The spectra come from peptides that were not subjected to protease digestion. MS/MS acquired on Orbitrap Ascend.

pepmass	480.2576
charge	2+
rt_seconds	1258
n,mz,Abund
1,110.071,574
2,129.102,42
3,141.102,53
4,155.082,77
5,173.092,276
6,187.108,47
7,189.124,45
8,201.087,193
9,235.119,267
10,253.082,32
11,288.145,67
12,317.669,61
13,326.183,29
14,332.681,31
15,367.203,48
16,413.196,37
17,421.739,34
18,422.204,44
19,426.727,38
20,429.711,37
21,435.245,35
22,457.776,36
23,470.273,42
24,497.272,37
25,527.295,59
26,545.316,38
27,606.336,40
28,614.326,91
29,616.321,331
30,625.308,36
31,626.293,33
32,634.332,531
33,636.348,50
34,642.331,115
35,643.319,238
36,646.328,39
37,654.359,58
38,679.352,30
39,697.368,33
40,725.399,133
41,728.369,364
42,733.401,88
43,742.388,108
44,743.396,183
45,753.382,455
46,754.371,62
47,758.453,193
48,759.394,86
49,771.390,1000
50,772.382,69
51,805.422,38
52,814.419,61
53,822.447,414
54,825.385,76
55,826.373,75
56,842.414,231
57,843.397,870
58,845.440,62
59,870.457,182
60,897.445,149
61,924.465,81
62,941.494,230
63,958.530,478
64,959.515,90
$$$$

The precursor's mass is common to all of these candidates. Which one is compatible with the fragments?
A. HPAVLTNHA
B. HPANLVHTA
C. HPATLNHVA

Pick C, HPATLNHVA. How many b and y ions match? 7 for A, 5 for B and 10 for C.

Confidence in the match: 99%
Peak identities: b7 771.390 | Imm-H 110.071 | b6 634.332 | b7-H2O 753.382 | y8 822.447 | b6-H2O 616.321 | AT internal 173.092 | b2 235.119 | a7 743.396 | b8 870.457 | y7 725.399 | AT-H2O internal 155.082 | b3-H2O 288.145 | b7-NH3 754.371 | b6^2 317.669 | y6 654.359 | y6-H2O 636.348 | y2 189.124 | a6 606.336 | y8-NH3 805.422 | b8-H2O^2 426.727 | PATLN internal 497.272 | y3 326.183